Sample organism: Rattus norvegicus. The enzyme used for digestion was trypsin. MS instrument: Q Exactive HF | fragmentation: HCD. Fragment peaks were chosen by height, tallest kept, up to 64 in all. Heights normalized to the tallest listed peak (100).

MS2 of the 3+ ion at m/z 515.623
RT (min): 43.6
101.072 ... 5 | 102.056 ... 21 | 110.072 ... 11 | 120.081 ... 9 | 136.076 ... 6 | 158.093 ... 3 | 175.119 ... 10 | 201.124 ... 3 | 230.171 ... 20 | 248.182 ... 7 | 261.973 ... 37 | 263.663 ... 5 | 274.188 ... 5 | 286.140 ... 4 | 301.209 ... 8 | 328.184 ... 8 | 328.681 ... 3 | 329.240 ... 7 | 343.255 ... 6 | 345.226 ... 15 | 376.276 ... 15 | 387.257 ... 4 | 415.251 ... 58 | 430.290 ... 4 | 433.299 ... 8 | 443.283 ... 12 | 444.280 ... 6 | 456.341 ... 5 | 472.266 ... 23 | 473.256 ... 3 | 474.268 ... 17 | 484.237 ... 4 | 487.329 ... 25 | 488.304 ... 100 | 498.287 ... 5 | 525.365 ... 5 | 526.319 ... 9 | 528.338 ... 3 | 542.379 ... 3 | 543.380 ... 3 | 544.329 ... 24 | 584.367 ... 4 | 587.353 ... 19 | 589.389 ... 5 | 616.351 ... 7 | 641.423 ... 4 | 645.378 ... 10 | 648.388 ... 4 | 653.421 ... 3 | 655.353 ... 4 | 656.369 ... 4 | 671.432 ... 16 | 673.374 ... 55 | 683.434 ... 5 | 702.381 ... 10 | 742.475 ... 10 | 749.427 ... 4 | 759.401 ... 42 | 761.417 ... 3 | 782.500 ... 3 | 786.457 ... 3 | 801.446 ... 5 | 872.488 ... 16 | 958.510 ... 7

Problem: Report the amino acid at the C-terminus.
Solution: R, that is, arginine.

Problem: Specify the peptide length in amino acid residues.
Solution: 12 residues.

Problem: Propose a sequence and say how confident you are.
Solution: [TMT6plex]-VNTEIGDLEGLR
P(correct): 0.99

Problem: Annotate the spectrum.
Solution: 673.374: b4, 759.401: y7, 544.329: b3, 102.056: imm(E), 230.171: tag ion, 587.353: y5, 474.268: y4, 872.488: y8, 345.226: y3, 443.283: b2, 175.119: y1, 645.378: a4, 702.381: y6, 526.319: b3-H2O, 329.240: b1, 958.510: b7, 286.140: internal IGD, 786.457: b5, 158.093: y1-NH3

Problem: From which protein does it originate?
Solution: Complement C4 (C4, P08649), residues 324 to 335 (not unique: other genes encoding it, 2).

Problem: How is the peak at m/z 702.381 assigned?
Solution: m/z 702.381, ion y6, the last 6 residues (DLEGLR), charge 1+.

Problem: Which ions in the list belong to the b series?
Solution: b1, b2, b3, b4, b5 and b7.

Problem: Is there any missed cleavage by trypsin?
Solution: Zero missed sites.